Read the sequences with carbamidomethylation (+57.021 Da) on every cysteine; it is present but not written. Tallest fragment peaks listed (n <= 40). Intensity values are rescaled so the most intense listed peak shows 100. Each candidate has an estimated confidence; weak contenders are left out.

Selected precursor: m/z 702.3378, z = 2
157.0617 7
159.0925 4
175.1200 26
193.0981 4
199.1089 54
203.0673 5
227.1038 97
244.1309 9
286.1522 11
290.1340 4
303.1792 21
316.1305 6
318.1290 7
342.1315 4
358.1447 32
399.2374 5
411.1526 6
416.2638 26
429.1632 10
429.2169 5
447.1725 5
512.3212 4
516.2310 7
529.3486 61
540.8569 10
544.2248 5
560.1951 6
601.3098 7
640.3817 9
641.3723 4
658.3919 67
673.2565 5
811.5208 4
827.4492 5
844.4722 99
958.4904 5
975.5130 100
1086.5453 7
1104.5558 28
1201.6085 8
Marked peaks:
immonium W: 159.09
y1: 175.12
internal PE-28: 199.11
b2: 203.07
internal PE: 227.10
y2-17: 286.15
internal MW-28: 290.13
y2: 303.18
internal WE: 316.13
internal MW: 318.13
internal DPE: 342.13
internal PEM: 358.14
y3-17: 399.24
b4-18: 411.15
y3: 416.26
b4: 429.16
internal WEL: 429.22
internal EMW: 447.17
y4-17: 512.32
y4: 529.35
internal PEMW: 544.22
y9^2+: 601.31
y5-18: 640.38
y5: 658.39
y6-17: 827.45
y6: 844.47
y7-17: 958.49
y7: 975.51
y8-18: 1086.55
y8: 1104.56
y9: 1201.61
Interpretation: SDPEMWELLQR - 99%
PTMs: none | Theoretical neutral mass: 1402.6551 Da | Cleavages seen: 9 of 10 | Protein: Serine hydroxymethyltransferase, mitochondrial (SHMT2, P34897) | Location: 52-62 | Residues whose order the peaks leave open: S1-D2

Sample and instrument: Taxonomy: Homo sapiens. Fragmentation method: HCD.